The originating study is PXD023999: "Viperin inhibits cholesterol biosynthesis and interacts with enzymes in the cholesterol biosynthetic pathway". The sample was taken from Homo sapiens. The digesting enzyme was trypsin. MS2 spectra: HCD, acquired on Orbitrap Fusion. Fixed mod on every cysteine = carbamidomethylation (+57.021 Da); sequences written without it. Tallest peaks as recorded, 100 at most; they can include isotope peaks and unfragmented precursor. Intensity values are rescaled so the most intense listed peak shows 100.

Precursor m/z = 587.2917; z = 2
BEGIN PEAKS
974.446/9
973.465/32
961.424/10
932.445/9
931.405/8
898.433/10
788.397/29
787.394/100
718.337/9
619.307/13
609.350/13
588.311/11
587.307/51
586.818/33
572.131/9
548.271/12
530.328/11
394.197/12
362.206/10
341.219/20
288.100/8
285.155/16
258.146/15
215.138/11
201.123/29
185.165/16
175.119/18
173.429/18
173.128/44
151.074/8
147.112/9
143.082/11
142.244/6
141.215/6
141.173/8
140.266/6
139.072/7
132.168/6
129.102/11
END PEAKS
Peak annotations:
mz,ion
129.102,y1-H2O
143.082,internal AA
147.112,y1
173.128,a2
201.123,b2
258.146,b3
362.206,y4
394.197,y9++
548.271,y6
619.307,y7
787.394,y9
788.397,y9 13C
898.433,y10-H2O
973.465,y11
Top candidate: SLGEPAAGEGSAK, almost certain, 99%
Formula: C48H80N14O20
Calculated monoisotopic mass: 1172.5673 Da
Mass error: +1.3 ppm
Matched intensity: 51%
Bond coverage: 7 of 12
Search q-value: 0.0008
Protein: Ribonuclease P protein subunit p25 (RPP25, Q9BUL9)
Observed mass: 1172.569 Da
Order not fixed by the main ion series: S1-L2, P5-A6, G8-E9, G10-A12